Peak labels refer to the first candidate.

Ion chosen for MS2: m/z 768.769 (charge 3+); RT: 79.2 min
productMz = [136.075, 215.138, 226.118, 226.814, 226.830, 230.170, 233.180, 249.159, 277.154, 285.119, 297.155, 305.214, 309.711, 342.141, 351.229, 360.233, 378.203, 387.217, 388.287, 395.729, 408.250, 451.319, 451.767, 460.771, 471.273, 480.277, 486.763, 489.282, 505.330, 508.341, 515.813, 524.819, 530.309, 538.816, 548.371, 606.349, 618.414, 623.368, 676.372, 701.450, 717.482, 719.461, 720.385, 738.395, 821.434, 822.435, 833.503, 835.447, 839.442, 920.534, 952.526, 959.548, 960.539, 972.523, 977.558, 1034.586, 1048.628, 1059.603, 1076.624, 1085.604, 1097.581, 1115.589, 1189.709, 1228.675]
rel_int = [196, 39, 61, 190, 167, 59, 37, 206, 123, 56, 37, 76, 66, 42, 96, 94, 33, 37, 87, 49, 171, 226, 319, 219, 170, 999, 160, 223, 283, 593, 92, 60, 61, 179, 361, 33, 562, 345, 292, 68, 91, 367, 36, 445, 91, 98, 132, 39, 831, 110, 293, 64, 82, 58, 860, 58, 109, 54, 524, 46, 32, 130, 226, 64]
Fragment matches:
mz,ion
451.319,y1
508.341,y2
623.368,y3
738.395,y4
839.442,y5
952.526,y6
1115.589,y7
1228.675,y8
505.330,b2
618.414,b3
719.461,b4
833.503,b5
920.534,b6
977.558,b7
1076.624,b8
1189.709,b9
720.385,y4-H2O
821.434,y5-H2O
1097.581,y7-H2O
701.450,b4-H2O
959.548,b7-H2O
960.539,b7-NH3
1059.603,b8-NH3
1048.628,a8
215.138,int. LT
249.159,int. LY-CO
277.154,int. LY
378.203,int. YIT
136.075,Y immonium
305.214,whole tag
Possible sequences:
  (+304.21)-TVLTNSGVLYITDDGK(+304.21), very high, 99%
Molecular formula: C90[13C]14H172N20[15N]4O33 | Bond coverage: 14 of 15 | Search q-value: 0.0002

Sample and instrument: The digestion used trypsin. Mass spectrometer: Orbitrap Fusion Lumos.